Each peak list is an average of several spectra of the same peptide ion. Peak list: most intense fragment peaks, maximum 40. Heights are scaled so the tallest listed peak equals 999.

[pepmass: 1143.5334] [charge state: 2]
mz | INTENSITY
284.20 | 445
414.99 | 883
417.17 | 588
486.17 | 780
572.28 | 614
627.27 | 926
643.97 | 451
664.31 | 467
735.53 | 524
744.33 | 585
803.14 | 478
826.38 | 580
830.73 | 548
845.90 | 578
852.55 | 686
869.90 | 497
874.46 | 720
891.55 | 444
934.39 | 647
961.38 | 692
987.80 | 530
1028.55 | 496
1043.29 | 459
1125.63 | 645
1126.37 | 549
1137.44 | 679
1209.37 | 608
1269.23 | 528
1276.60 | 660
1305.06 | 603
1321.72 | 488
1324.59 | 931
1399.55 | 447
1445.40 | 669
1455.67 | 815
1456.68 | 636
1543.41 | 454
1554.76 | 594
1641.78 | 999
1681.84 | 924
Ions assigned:
1641.78  y14+
1324.59  y11+
627.27  b6-H2O+
1455.67  y12+
874.46  y7+
961.38  y8+
1456.68  y12+ isotope
1554.76  y13+
417.17  a4+
Best candidate: IDDTTVSVMDFTSGLNWQEK
Probability: 0.90
Formula: C99H152N24O36S
Monoisotopic mass: 2285.0522 Da
Matched intensity: 28%
Backbone bonds with an ion: 6 of 19

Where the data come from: Species of origin: Escherichia coli. How were the ions fragmented? By HCD. Fragment masses are of low resolution, good to about 0.5 m/z.